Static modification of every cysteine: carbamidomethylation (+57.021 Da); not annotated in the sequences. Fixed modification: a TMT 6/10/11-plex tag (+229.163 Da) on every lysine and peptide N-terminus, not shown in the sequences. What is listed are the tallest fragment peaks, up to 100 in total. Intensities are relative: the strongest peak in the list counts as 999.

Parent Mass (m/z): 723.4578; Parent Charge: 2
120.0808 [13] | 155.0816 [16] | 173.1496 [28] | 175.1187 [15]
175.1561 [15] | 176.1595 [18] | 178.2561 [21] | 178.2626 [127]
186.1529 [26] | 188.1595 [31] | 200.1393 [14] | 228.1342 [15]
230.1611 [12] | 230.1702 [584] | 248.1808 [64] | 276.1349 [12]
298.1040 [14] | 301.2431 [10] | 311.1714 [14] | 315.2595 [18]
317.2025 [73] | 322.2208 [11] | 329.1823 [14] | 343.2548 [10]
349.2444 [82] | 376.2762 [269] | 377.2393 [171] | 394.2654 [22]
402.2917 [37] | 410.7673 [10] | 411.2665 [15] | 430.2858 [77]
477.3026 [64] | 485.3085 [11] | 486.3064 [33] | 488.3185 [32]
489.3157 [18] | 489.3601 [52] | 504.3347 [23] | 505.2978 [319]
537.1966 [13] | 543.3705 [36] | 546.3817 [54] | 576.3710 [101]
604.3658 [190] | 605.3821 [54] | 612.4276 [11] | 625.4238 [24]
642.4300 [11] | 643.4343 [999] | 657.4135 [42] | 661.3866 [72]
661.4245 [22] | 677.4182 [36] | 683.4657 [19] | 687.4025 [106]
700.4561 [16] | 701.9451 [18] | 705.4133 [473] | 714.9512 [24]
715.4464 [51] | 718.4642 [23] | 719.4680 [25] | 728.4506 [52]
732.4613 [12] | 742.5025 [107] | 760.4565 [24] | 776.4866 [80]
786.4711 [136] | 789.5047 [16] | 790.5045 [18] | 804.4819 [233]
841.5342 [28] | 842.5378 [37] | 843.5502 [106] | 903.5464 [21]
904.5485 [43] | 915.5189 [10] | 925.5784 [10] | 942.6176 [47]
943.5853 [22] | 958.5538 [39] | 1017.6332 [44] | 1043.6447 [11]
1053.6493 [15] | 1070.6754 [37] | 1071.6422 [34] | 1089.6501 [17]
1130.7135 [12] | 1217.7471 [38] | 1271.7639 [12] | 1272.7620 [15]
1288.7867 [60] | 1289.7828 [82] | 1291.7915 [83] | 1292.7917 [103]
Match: SIINALTQK
Conf.: 0.90
Precursor mass error: -0.6 ppm; Matched intensity: 21%; Bond coverage: 8 of 8; Precursor neutral mass: 1444.901 Da
Annotated peaks: 230.1702 = whole tag; 317.2025 = b1; 376.2762 = y1; 402.2917 = a2; 430.2858 = b2; 504.3347 = y2; 543.3705 = b3; 605.3821 = y3; 657.4135 = b4; 700.4561 = y4-H2O; 714.9512 = precursor-NH3 2+; 718.4642 = y4; 728.4506 = b5; 789.5047 = y5; 841.5342 = b6; 903.5464 = y6
Further peaks fit a co-eluting peptide: FQVTVPGIK [z=2] - 489.3601 = y2; 505.2978 = b2; 546.3817 = y3; 604.3658 = b3; 643.4343 = y4; 705.4133 = b4; 742.5025 = y5; 804.4819 = b5; 843.5502 = y6; 942.6176 = y7; 958.5538 = b7; 1070.6754 = y8; 1071.6422 = b8

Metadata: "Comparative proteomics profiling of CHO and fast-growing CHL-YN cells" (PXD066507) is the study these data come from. The sample was taken from Cricetulus griseus. Recorded for this sample: tmt channels: CHO-K1-IgG cells, CHL-YN-IgG cells, lung tissue (triplicates); fraction: 23. Enzyme: trypsin. Mass spectrometer Orbitrap Fusion Lumos, fragmentation HCD.